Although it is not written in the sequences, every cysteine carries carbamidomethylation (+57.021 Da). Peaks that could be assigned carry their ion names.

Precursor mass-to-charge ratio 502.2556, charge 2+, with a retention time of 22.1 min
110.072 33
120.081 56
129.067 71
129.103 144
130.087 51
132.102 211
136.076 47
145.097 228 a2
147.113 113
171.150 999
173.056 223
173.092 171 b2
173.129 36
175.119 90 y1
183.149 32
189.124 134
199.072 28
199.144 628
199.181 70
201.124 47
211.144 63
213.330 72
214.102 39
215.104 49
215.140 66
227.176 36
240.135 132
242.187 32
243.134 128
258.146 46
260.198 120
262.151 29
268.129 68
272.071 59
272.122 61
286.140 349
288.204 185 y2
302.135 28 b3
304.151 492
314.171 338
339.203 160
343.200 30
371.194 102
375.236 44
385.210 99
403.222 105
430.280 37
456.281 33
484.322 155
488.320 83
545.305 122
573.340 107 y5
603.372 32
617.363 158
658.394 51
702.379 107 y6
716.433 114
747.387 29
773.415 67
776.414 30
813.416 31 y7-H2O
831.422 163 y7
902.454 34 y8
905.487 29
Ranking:
#1 TAEEGLDLR | 90%
Molecular formula: C41H70N12O17; Calculated mass: 1002.4982 Da; Matched intensity: 15%; Protein: Glycerol-3-phosphate dehydrogenase, mitochondrial (gpd2, F1Q555); Protein positions: 706-714; Taxon: Danio rerio; Neutral mass: 1002.497 Da; Order not shown by the fragments: G5-D7
Another precursor seems to contribute: AGTDIDAAIR [z=2] - b2 129.067, y4 430.280, y5 545.305, y6 658.394, y7 773.415

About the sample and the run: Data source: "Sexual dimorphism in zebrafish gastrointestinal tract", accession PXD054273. The sample was taken from Danio rerio. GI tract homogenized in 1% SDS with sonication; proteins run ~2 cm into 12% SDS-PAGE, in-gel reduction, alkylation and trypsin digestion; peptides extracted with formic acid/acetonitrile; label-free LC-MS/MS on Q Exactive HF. Sample details: material: gastrointestinal tract. Digested with trypsin. Mass spectrometer: Q Exactive HF. Fragmentation method: HCD.